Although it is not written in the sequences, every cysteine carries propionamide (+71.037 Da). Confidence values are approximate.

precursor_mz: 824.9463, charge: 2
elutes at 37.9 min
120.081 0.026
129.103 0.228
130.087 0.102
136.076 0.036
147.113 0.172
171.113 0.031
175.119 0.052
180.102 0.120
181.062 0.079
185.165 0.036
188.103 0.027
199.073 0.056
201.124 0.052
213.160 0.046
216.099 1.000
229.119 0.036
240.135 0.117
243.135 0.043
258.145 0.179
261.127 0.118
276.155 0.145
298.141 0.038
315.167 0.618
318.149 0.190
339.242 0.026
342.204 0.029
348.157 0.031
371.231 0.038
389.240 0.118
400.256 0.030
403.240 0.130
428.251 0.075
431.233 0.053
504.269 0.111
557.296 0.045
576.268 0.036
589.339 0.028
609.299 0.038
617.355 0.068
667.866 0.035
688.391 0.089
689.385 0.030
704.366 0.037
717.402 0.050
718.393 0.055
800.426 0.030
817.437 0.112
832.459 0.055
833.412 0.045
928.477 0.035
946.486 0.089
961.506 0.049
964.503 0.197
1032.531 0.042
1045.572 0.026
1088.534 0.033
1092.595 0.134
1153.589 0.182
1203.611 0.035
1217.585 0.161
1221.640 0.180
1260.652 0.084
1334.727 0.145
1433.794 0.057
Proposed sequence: SQVIEKFEALDIEK
Estimated probability: 0.99
Also possible: none
Modifications: none
Chemical formula: C74H121N17O25
Theoretical neutral mass: 1647.8720 Da
Error: +3.7 ppm
Intensity explained: 73%
Bonds covered: 12 of 13
Organism: Homo sapiens
Identified fragments:
216.099,b2
315.167,b3
129.103,y1-H2O
964.503,y8
1221.640,y10
258.145,y2-H2O
147.113,y1
1334.727,y11
276.155,y2
1092.595,y9
389.240,y3
817.437,y7
504.269,y4
130.087,y1-NH3
946.486,y8-H2O
688.391,y6
1260.652,b11
428.251,b4
617.355,y5
1433.794,y12
199.073,b2-NH3
832.459,b7
201.124,internal LD-CO
717.402,y12++
961.506,b8
213.160,internal VI
557.296,b5
243.135,internal IE
1032.531,b9
371.231,y3-H2O
298.141,b3-NH3
229.119,internal LD
185.165,internal VI-CO
667.866,y11++
348.157,internal FEA
400.256,a4
342.204,internal VIE
188.103,a2
120.081,imm. F

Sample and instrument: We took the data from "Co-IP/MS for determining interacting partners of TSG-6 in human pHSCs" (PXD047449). The analysed material came from Homo sapiens. Conditions of this sample: material: primary hepatic stellate cells; treatment: vehicle (PBS); time: 1 h; extract: anti-His tag co-immunoprecipitation. Protein digestion was performed with trypsin. Recorded with HCD fragmentation (instrument: Orbitrap Fusion).